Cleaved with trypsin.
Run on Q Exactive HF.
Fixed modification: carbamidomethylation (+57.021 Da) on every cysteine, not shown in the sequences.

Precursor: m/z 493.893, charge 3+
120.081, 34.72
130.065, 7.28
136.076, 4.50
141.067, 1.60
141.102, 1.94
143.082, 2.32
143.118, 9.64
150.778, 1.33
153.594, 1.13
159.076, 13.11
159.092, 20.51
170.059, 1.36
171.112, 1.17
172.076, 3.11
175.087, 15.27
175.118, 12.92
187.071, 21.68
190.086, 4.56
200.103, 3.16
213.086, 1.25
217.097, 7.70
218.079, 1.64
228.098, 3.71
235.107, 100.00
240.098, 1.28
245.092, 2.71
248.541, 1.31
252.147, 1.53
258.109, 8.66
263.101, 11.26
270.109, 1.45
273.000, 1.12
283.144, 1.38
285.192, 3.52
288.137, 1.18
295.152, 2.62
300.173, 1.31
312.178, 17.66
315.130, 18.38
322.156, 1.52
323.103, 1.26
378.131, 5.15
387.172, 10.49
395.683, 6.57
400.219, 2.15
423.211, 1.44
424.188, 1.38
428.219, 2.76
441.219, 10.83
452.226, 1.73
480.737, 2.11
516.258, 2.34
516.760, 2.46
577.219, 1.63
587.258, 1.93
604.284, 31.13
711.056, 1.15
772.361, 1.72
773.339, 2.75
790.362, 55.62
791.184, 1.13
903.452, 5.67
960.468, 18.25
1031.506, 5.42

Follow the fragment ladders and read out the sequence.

From precursor m/z 493.893 and charge 3+, the neutral mass comes to 1478.657 Da.

y ladder, read from the C-terminal end, beginning with water plus a proton (19.018):
y1 175.118: +156.100 = R
y2 312.178: +137.060 = H
y3 441.219: +129.041 = E
y4 604.284: +163.065 = Y
y5 790.362: +186.078 = W
y6 903.452: +113.090 = L/I
y7 960.468: +57.016 = G
y8 1031.506: +71.038 = A
What remains between the final y ion and the whole peptide (MH+)? 448.16 = a gap, not read here

b ions, from the N-terminus, starting at a proton (1.007):
b2 263.101: +262.094 = a gap that may be D + F, or M + M (this step gives no order)
b3 378.131: +115.030 = D
b? 577.219: +199.088 = a gap that may be A + Q (this step gives no order)

Given the precursor mass, the b ion at 378.131 and the y ion at 1031.506 break bonds that are 71.03 apart: A

Result: (262.094 Da)DAAGLWYEHR, incomplete where a mass is shown. L = Leu or Ile.

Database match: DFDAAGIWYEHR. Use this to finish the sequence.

262.094 = DF (calculated 262.095)
Whole peptide: calculated 1478.658 Da, measured 1478.657.

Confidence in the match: 0.99
Assignments: 120.081 [imm. F], 136.076 [imm. Y], 143.082 [int AA], 143.118 [int GI-CO], 159.076 [int DA-CO], 159.092 [imm. W], 171.112 [int GI], 175.118 [y(1)], 187.071 [int DA], 200.103 [int AAG], 235.107 [a(2)], 245.092 [b(2)-H2O], 258.109 [int DAA], 263.101 [b(2)], 295.152 [y(2)-NH3], 300.173 [int IW], 312.178 [y(2)], 315.130 [int DAAG], 378.131 [b(3)], 387.172 [y(5)-NH3++], 395.683 [y(5)++], 423.211 [y(3)-H2O], 424.188 [y(3)-NH3], 441.219 [y(3)], 452.226 [y(6)++], 480.737 [y(7)++], 516.258 [y(8)++], 516.760 [y(8)++ iso1], 577.219 [b(6)], 587.258 [y(4)-NH3], 604.284 [y(4)], 772.361 [y(5)-H2O], 773.339 [y(5)-NH3], 790.362 [y(5)], 903.452 [y(6)], 960.468 [y(7)], 1031.506 [y(8)]